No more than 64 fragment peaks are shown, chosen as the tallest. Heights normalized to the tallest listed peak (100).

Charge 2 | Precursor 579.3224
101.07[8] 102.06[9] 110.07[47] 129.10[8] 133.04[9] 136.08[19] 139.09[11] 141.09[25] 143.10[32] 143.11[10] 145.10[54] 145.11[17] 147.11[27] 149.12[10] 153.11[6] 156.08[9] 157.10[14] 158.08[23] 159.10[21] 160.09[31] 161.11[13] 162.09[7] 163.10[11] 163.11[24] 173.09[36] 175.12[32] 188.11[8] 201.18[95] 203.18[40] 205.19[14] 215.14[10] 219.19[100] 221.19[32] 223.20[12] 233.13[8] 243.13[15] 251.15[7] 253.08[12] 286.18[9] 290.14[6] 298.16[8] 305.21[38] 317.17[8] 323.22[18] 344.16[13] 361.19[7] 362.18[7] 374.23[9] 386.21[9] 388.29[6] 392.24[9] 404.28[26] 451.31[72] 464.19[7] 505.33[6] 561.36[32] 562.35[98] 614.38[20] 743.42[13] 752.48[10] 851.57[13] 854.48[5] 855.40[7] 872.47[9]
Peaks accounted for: 451.31 = y1; 614.38 = y2; 743.42 = y3; 872.47 = y4; 173.09 = b2; 286.18 = b3; 145.10 = a2; 102.06 = immonium E; 136.08 = immonium Y
ID: TALEEYK(itraq8)
P(correct): 0.75

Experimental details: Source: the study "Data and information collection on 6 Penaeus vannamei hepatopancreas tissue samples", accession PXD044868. The specimen is from Penaeus vannamei. The digesting enzyme was trypsin. Spectra from Q Exactive HF.